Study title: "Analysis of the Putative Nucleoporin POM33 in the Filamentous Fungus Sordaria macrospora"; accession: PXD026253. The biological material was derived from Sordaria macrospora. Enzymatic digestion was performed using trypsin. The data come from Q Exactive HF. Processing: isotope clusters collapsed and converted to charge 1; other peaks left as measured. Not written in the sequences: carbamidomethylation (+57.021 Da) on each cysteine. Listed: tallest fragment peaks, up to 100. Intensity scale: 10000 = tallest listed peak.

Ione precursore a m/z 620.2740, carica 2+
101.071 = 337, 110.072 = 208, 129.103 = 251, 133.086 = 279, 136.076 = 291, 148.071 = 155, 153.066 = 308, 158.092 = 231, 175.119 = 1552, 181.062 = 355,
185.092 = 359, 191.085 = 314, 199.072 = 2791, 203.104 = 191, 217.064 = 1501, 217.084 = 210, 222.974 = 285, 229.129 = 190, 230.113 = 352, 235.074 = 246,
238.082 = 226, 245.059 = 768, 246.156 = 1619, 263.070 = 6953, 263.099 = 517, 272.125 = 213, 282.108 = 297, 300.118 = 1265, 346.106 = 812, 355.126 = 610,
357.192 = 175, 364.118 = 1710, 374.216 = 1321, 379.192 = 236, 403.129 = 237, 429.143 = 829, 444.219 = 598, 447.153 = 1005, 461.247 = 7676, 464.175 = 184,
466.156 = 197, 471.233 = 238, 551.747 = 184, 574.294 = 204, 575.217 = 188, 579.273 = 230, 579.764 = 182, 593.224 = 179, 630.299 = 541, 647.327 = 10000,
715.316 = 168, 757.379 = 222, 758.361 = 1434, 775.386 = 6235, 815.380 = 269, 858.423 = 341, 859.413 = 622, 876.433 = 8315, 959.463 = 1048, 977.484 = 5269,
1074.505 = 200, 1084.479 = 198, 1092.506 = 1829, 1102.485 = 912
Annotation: y_1+ +R 175.119; y_2+ +A 246.156; y_3+ +Q 374.216; y_4+ +S 461.247; y_5+ +W 647.327; y_6+ +Q 775.386; y_7+ +T 876.433; y_8+ +T 977.484; y_9+ +D 1092.506; b_2+ +M(+15.99)D 263.070; b_3+ +T 364.118; b_5+ +TQ 593.224; y_1-NH3+ 158.092; y_2-NH3+ 229.129; y_3-NH3+ 357.192; y_4-NH3+ 444.219; y_5-NH3+ 630.299; y_6-H2O+ 757.379; y_6-NH3+ 758.361; y_6-H2O++ 379.192; y_7-H2O+ 858.423; y_7-NH3+ 859.413; y_8-H2O+ 959.463; y_9-H2O+ 1074.505; b_2-CH4SO+ 199.072; b_2-H2O+ 245.059; b_3-CH4SO+ 300.118; b_3-H2O+ 346.106; b_4-H2O+ 447.153; b_5-H2O+ 575.217; a_2+ 235.074; internal-TT-H2O 185.092; internal-TT 203.104; internal-DT 217.084; internal-TQ 230.113; imm. Q 101.071
Suggested sequence: M(+15.99)DTTQWSQAR [0.99]
Mods: oxidation on M1
Monoisotopic mass: 1238.5350 Da
Error: -1.2 ppm
Explained intensity: 87%
Source protein: Elongation factor 1-alpha (TEF, Q09069)
Precursor neutral mass: 1238.533 Da